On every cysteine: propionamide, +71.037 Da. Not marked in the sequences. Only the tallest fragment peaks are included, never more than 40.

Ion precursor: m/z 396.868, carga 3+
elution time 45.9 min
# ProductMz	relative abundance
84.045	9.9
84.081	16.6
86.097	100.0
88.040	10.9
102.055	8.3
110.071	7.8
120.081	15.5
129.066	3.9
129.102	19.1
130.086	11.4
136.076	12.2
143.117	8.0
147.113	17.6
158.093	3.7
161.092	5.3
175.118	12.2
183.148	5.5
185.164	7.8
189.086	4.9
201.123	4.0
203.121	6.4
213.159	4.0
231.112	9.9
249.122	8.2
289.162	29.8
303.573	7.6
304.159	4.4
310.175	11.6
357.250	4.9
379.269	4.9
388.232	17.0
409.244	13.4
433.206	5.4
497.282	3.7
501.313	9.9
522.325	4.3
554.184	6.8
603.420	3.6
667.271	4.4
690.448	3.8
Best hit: DGEHDLIVYK
ID confidence: 99%
PTMs: none; Elemental formula: C53H81N13O18; Monoisotopic mass: 1187.5823 Da; Cleavages seen: 5 of 9; Organism: Bos taurus; Observed mass: 1187.582 Da
Labelled peaks:
84.045,imm E-H2O
84.081,imm K-NH3
86.097,imm L/I
88.040,a1
102.055,imm E
110.071,imm H
129.102,y1-H2O
130.086,y1-NH3
136.076,imm Y
147.113,y1
185.164,int. IV-CO
213.159,int. IV
310.175,y2
409.244,y3
522.325,y4
554.184,b5
667.271,b6

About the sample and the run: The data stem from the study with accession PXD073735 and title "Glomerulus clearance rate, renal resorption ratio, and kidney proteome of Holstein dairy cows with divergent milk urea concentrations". organism=Bos taurus. Experimental condition: strain: German Holstein; material: kidney cortex and medulla; medium: total mixed ration, 15% crude protein. Protein cleavage by trypsin. Source instrument: Q Exactive HF.